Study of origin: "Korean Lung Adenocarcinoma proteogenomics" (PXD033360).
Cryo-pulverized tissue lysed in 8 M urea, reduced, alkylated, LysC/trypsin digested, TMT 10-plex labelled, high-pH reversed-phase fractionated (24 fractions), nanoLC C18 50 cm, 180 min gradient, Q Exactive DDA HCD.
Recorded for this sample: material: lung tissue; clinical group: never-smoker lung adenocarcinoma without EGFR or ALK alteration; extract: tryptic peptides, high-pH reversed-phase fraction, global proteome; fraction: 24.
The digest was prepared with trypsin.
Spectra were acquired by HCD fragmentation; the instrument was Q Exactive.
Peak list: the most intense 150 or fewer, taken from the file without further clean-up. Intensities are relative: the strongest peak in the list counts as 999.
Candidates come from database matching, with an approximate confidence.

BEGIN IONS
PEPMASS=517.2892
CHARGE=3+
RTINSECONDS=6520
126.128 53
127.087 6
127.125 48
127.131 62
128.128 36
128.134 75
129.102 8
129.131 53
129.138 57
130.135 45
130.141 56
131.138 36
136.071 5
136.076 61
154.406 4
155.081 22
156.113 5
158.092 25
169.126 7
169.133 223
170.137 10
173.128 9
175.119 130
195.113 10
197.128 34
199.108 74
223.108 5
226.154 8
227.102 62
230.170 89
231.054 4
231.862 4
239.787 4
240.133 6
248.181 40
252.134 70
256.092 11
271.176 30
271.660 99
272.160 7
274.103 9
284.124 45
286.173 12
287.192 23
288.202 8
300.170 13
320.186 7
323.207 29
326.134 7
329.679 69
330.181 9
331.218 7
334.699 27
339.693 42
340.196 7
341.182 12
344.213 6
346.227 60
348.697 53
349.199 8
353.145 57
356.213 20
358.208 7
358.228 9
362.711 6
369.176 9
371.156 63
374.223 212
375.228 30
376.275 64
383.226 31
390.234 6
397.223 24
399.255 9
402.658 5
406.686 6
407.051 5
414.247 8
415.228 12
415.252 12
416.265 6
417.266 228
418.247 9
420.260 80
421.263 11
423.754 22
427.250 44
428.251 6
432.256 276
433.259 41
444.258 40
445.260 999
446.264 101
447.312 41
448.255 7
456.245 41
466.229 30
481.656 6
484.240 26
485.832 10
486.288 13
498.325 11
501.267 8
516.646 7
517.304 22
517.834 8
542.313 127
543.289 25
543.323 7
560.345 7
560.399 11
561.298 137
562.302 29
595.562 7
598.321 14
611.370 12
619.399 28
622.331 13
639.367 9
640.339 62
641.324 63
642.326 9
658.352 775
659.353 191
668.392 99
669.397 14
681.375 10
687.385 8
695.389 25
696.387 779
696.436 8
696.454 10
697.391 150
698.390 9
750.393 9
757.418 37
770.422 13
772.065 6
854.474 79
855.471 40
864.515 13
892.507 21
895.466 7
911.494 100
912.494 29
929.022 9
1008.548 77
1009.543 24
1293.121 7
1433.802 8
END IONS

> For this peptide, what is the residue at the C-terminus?
Arginine, i.e. R.

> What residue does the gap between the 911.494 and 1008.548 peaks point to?
A gap of 97.054 fits proline (P), residue mass 97.053.

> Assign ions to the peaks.
175.119: y1 +R, 288.202: y2 +I, 432.256: y4 +GS, 561.298: y5 +E, 658.352: y6 +P, 329.679: y6(2+), 757.418: y7 +V, 854.474: y8 +P, 911.494: y9 +G, 1008.548: y10 +P, 287.192: b1 +(tmt)-G, 374.223: b2 +S, 445.260: b3 +A, 542.313: b4 +P, 639.367: b5 +P, 696.387: b6 +G, 892.507: b8 +PV, 158.092: y1-NH3, 271.176: y2-NH3, 358.208: y3-NH3, 414.247: y4-H2O, 415.228: y4-NH3, 543.289: y5-H2O, 640.339: y6-H2O, 641.324: y6-NH3, 356.213: b2-H2O, 427.250: b3-H2O, 346.227: a2, 417.266: a3, 611.370: a5, 668.392: a6, 864.515: a8, 127.087: int(PG-CO), 155.081: int(PG), 169.133: int(PV-CO), 195.113: int(PP), 197.128: int(PV), 199.108: int(PE-CO), 227.102: int(PE), 252.134: int(PPG), 256.092: int(EGS-H2O), 274.103: int(EGS), 284.124: int(PEG), 371.156: int(PEGS), 448.255: int(PPGPV), 484.240: int(PEGSI), 230.170: cleaved tag, 126.128: tag reporter, 127.125: tag reporter, 127.131: tag reporter, 128.128: tag reporter, 128.134: tag reporter, 129.131: tag reporter, 129.138: tag reporter, 130.135: tag reporter, 130.141: tag reporter, 131.138: tag reporter, 170.137: int(PV-CO) M+1, 330.181: y6(2+) M+1, 375.228: b2 M+1, 428.251: b3-H2O M+1, 433.259: y4 M+1, 446.264: b3 M+1, 562.302: y5 M+1, 642.326: y6-NH3 M+1, 659.353: y6 M+1, 669.397: a6 M+1, 697.391: b6 M+1, 698.390: b6 M+2, 855.471: y8 M+1, 912.494: y9 M+1, 1009.543: y10 M+1

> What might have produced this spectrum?
(tmt)-GSAPPGPVPEGSIR
Chance of being right: 0.99

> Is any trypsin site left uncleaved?
Zero missed sites.

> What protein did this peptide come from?
Glutathione S-transferase omega-1 (GSTO1, P78417), residues 12 to 25.